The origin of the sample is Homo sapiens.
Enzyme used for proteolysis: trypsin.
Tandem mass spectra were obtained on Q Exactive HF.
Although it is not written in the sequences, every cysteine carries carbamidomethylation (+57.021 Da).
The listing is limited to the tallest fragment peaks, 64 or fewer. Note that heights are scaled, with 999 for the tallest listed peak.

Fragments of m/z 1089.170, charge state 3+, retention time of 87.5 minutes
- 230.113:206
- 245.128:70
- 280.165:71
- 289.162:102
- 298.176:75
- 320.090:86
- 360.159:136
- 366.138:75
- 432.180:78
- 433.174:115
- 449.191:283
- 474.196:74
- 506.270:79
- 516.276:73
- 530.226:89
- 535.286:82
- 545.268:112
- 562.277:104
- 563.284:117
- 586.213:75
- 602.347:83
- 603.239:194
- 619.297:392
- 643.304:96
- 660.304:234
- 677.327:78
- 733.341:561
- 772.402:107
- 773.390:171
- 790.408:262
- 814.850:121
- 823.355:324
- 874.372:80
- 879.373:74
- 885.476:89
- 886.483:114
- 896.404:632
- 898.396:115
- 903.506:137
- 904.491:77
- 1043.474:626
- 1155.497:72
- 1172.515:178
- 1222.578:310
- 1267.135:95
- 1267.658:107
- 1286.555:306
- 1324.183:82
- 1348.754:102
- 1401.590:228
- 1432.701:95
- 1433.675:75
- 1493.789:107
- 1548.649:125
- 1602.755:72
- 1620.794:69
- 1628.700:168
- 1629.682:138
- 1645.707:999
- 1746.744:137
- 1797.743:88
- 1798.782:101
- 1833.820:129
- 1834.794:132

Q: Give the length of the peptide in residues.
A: Residue count: 29.

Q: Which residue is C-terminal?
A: The residue is arginine (R).

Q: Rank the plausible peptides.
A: TAGYGINILGM[Oxidation]DPLSTPFDNEFYNGLCNR
Confidence in the match: 99%

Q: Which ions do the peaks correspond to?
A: 230.11 (b3); 245.13 (internal-PF); 280.17 (internal-PLS-H2O); 289.16 (y2); 298.18 (internal-PLS); 320.09 (internal-GM[Oxidation]D); 433.17 (internal-LGM[Oxidation]D); 449.19 (y3); 474.20 (internal-PFDN); 535.29 (a6); 545.27 (b6-H2O); 562.28 (y4); 563.28 (b6); 603.24 (internal-PFDNE); 619.30 (y5); 660.30 (b7-NH3); 677.33 (b7); 733.34 (y6); 772.40 (b8-H2O); 773.39 (b8-NH3); 790.41 (b8); 814.85 (y13-NH3 2+); 823.36 (y13 2+); 879.37 (y7-NH3); 885.48 (b9-H2O); 896.40 (y7); 1043.47 (y8); 1155.50 (y9-NH3); 1172.52 (y9); 1222.58 (b12); 1286.56 (y10); 1401.59 (y11); 1432.70 (b14); 1548.65 (y12); 1620.79 (b16); 1645.71 (y13); 1746.74 (y14)